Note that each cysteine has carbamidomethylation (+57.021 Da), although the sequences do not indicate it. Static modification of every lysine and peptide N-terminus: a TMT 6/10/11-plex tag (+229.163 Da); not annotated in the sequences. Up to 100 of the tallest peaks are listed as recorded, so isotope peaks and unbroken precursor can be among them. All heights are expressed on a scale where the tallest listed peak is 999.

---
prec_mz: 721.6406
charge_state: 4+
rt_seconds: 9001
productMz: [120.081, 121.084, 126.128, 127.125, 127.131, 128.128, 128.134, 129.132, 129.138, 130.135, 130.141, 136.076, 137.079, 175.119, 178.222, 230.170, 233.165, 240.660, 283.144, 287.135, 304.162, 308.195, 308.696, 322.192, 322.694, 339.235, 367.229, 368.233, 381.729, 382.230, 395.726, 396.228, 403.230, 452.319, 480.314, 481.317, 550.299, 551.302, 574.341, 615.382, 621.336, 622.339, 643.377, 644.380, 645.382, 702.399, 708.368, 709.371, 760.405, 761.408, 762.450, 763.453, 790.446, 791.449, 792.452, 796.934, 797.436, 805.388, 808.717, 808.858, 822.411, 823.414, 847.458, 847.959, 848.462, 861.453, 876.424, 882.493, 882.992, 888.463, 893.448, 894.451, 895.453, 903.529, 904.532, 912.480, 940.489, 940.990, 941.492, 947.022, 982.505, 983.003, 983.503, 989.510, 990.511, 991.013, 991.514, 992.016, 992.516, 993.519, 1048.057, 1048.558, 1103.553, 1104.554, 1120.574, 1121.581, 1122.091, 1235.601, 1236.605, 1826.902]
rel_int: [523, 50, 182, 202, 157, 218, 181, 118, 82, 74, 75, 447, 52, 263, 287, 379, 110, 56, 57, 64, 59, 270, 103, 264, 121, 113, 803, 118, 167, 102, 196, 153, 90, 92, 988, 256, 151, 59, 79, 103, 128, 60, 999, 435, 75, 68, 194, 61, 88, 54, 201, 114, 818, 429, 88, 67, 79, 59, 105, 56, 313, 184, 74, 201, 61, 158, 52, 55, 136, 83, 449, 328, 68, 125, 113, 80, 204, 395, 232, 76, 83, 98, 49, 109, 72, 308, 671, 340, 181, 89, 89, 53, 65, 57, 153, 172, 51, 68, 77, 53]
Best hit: HIYFITGETKDQVANSAFVER
Match confidence: 99%
Formula: C125[13C]8H205N31[15N]2O38
Monoisotopic mass: 2882.5332 Da
Explained intensity: 85%
Backbone bonds with an ion: 18 of 20
Source protein: Heat shock protein HSP 90-alpha (Hsp90aa1, P07901)
Position in protein: 491-511
Residues whose order the peaks leave open: G7-E8, Q12-V13
Peak assignments: 175.119 -> y1 +R, 304.162 -> y2 +E, 403.230 -> y3 +V, 550.299 -> y4 +F, 621.336 -> y5 +A, 708.368 -> y6 +S, 822.411 -> y7 +N, 893.448 -> y8 +A, 1120.574 -> y10 +QV, 1235.601 -> y11 +D, 796.934 -> y12^2 +K, 847.458 -> y13^2 +T, 940.489 -> y15^2 +GE, 991.013 -> y16^2 +T, 367.229 -> b1 +H, 480.314 -> b2 +I, 240.660 -> b2^2, 643.377 -> b3 +Y, 322.192 -> b3^2, 790.446 -> b4 +F, 395.726 -> b4^2, 903.529 -> b5 +I, 882.493 -> b11^2, 287.135 -> y2-NH3, 805.388 -> y7-NH3, 876.424 -> y8-NH3, 1103.553 -> y10-NH3, 982.505 -> y16-NH3^2, 339.235 -> a1, 452.319 -> a2, 615.382 -> a3, 762.450 -> a4, 574.341 -> int TKD, 645.382 -> int GETK, 702.399 -> int TKDQ, 120.081 -> immonium F, 136.076 -> immonium Y, 230.170 -> cleaved tag, 126.128 -> reporter, 127.125 -> reporter, 127.131 -> reporter, 128.128 -> reporter, 128.134 -> reporter, 129.132 -> reporter, 129.138 -> reporter, 130.135 -> reporter, 130.141 -> reporter, 121.084 -> immonium F 13C, 137.079 -> immonium Y 13C, 322.694 -> b3^2 13C, 368.233 -> b1 13C, 396.228 -> b4^2 13C, 481.317 -> b2 13C, 551.302 -> y4 13C, 622.339 -> y5 13C, 644.380 -> b3 13C, 709.371 -> y6 13C, 763.453 -> a4 13C, 791.449 -> b4 13C, 792.452 -> b4 13C2, 797.436 -> y12^2 13C, 823.414 -> y7 13C, 894.451 -> y8 13C, 895.453 -> y8 13C2, 904.532 -> b5 13C, 940.990 -> y15^2 13C, 941.492 -> y15^2 13C2, 983.003 -> y16-NH3^2 13C, 983.503 -> y16-NH3^2 13C2, 991.514 -> y16^2 13C, 992.016 -> y16^2 13C2, 992.516 -> y16^2 13C3, 1104.554 -> y10-NH3 13C, 1121.581 -> y10 13C, 1236.605 -> y11 13C

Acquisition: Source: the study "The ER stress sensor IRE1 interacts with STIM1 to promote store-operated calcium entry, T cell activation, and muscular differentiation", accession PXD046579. The sample material stems from Mus musculus. Sample conditions: strain: mouse embryonic fibroblasts; material: cells; medium: 25 mM glucose medium; extract: Fe-NTA phosphopeptide enrichment; mixed genotypes: IRE1 knockout and IRE1 knockout with IRE1-HA re-expression. Peptides were produced with trypsin as the protease. How were the spectra acquired? On Orbitrap Fusion Lumos, using HCD.